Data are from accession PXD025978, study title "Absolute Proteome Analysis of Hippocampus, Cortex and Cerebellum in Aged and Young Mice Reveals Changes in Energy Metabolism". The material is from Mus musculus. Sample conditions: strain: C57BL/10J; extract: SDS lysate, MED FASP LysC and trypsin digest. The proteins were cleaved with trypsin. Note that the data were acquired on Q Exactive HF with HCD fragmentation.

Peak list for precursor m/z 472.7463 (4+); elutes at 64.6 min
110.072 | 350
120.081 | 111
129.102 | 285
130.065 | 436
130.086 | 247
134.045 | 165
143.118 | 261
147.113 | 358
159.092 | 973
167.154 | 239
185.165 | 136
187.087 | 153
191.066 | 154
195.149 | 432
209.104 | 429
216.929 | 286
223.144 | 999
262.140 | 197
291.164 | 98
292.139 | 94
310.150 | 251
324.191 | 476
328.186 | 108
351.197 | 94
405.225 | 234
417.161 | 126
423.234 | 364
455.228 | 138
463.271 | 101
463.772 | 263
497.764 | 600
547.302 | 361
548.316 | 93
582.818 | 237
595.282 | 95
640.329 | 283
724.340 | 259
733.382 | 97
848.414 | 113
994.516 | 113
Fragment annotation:
110.072 → imm H
129.102 → y1-H2O
130.086 → y1-NH3
147.113 → y1
159.092 → imm W
209.104 → b2
262.140 → y2
292.139 → b3-H2O
310.150 → b3
405.225 → b4-H2O
423.234 → b4
497.764 → y8++
547.302 → y9++
582.818 → y10++
640.329 → y11++
724.340 → b6
994.516 → y8
ID: HATLWDAVGHRPVWDK
Certainty: 99%
Error: +1.1 ppm
Explained intensity: 52%
Bond coverage: 9 of 15
From protein: Echinoderm microtubule-associated protein-like 1 (Eml1, Q05BC3)
Species: Mus musculus
Neutral mass: 1886.956 Da
Order not shown by the fragments: H1-A2, G9-W14